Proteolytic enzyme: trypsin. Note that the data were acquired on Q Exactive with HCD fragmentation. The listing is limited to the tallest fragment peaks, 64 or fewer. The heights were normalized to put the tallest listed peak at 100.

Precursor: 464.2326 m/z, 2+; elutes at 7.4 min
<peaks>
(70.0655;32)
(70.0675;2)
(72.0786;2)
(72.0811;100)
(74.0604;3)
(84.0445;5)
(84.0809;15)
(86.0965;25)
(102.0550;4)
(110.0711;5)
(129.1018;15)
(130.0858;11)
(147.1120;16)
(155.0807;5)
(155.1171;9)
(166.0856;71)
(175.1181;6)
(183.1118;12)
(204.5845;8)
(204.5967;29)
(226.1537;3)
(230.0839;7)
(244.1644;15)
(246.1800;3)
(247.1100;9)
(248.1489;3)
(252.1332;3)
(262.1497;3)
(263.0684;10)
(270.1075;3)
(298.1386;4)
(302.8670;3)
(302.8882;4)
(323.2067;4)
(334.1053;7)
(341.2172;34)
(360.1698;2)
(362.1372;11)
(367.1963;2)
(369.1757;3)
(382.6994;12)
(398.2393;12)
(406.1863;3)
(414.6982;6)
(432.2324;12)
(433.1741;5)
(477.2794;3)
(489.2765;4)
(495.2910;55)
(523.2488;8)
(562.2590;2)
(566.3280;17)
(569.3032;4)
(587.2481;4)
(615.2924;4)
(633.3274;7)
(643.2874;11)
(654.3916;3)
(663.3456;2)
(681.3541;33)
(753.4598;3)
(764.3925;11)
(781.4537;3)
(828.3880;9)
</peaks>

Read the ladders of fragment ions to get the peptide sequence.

With a charge of 2+, the precursor at m/z 464.2326 amounts to 926.451 Da as a neutral molecule.

y series (read from the C-terminus; start 19.018, water plus a proton):
y1 147.1120: +128.0942 = K
y2 244.1644: +97.0524 = P
y3 341.2172: +97.0528 = P
y4 398.2393: +57.0221 = G
y5 495.2910: +97.0517 = P
y6 566.3280: +71.0370 = A
y7 681.3541: +115.0261 = D
y8 828.3880: +147.0339 = M(+15.99)
Final y -> MH+: 99.07 = V

b fragments, read from the N-terminus, starting with one proton (1.007):
b2 247.1100: +246.1027 = a gap consistent with M(+15.99) + V
b3 362.1372: +115.0272 = D
b4 433.1741: +71.0369 = A
b6 587.2481: +154.0740 = a gap consistent with G + P
Final b -> MH+ less water: 322.20 = an unresolved gap

So the match is VM(+15.99)DAPGPPK, and its mass works out to 926.453 Da.

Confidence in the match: very strong
Identified fragments:
immonium V: 72.0811
y5: 495.2910
y3: 341.2172
y7: 681.3541
immonium P: 70.0655
y6: 566.3280
y1: 147.1120
immonium K-17: 84.0809
y1-18: 129.1018
y2: 244.1644
b2-64: 183.1118
y4: 398.2393
precursor-64^2+: 432.2324
y8-64^2+: 382.6994
y8-64: 764.3925
b3: 362.1372
y1-17: 130.0858
internal-M(+15.99)D: 263.0684
y8: 828.3880
b2: 247.1100
b6-64: 523.2488
internal-M(+15.99)DA: 334.1053
y8^2+: 414.6982
internal-PG: 155.0807
b4: 433.1741
b3-64: 298.1386
b6: 587.2481
y3-18: 323.2067
y8-17^2+: 406.1863
internal-PGP: 252.1332
y2-18: 226.1537
b4-64: 369.1757
y5^2+: 248.1489
y7-18: 663.3456